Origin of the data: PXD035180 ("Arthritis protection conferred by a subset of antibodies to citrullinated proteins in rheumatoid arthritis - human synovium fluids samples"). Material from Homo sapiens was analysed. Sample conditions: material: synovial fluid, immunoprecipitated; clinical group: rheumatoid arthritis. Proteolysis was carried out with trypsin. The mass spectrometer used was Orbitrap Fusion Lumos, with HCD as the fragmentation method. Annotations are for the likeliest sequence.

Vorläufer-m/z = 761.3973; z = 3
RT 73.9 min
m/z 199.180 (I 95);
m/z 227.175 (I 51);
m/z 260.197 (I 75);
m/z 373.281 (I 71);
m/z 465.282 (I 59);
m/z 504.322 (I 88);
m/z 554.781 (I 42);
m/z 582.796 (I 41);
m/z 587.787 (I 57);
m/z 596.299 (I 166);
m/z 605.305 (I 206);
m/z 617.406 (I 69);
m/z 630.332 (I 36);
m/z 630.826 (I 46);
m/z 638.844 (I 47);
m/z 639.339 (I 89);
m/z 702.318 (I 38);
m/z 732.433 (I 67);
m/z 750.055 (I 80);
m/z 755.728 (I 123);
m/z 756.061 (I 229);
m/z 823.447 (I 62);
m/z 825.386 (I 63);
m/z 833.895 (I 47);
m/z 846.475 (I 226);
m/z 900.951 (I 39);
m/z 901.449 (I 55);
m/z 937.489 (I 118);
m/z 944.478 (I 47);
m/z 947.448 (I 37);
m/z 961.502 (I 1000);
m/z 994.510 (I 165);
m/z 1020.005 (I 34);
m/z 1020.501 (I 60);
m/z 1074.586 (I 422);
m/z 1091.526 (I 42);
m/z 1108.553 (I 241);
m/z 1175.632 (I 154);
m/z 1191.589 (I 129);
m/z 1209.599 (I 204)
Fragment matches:
755.728 → parent-NH3^3
756.061 → parent-NH3^3 13C
994.510 → y8
Match: VHIVIDKQSHMLLIEDM(diox)TK
Certainty: less likely
Measured neutral mass: 2281.170 Da